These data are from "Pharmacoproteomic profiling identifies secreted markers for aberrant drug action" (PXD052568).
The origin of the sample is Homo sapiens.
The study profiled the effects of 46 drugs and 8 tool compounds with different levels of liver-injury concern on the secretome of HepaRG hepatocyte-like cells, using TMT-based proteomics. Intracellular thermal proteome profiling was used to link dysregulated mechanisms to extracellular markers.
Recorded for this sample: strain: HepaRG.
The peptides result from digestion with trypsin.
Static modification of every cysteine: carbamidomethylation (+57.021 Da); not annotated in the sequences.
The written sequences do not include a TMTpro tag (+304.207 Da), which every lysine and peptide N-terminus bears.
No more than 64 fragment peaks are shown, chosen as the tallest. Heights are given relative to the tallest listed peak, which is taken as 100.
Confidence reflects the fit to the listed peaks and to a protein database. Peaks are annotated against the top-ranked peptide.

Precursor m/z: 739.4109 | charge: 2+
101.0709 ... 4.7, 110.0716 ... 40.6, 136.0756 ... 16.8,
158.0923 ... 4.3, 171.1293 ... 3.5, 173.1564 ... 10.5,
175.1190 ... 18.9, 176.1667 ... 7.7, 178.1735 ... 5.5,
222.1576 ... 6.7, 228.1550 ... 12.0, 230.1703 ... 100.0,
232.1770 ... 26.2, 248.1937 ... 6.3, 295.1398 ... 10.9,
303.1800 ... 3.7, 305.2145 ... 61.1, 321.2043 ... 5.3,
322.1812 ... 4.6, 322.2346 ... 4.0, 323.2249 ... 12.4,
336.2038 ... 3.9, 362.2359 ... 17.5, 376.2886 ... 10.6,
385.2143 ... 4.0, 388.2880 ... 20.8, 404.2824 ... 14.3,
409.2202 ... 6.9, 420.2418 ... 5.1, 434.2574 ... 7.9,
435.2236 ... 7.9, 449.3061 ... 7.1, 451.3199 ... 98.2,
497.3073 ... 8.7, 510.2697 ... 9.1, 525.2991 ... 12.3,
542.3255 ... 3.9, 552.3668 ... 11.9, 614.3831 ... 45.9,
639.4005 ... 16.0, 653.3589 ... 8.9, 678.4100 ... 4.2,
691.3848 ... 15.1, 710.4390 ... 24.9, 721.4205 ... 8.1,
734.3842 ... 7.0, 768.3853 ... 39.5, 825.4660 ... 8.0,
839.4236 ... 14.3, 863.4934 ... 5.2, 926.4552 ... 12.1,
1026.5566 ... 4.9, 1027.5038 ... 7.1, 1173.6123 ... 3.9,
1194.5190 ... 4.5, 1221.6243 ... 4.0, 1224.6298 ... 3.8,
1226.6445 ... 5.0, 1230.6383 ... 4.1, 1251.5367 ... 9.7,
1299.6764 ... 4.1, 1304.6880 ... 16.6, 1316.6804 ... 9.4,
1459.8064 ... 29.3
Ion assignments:
101.0709	imm Q
136.0756	imm Y
305.2145	intact tag
362.2359	b1
451.3199	y1
497.3073	a2
525.2991	b2
552.3668	y2
639.4005	y3
653.3589	b3
710.4390	y4
768.3853	b4
825.4660	y5
839.4236	b5
926.4552	b6
1027.5038	b7
Putative peptide: GYQDASTK
Estimated probability: 0.99
Modified residues: only the fixed ones | Formula: C52[13C]14H106N12[15N]4O21 | Precursor mass error: +0.2 ppm | Intensity explained: 39% | Bond coverage: 7 of 7 | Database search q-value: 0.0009 | From protein: Calcium/manganese antiporter SLC30A10 (SLC30A10, Q6XR72) | Position in protein: 358-365 | Protein's organism: Homo sapiens | Neutral mass: 1476.807 Da | Order not fixed by the main ion series: none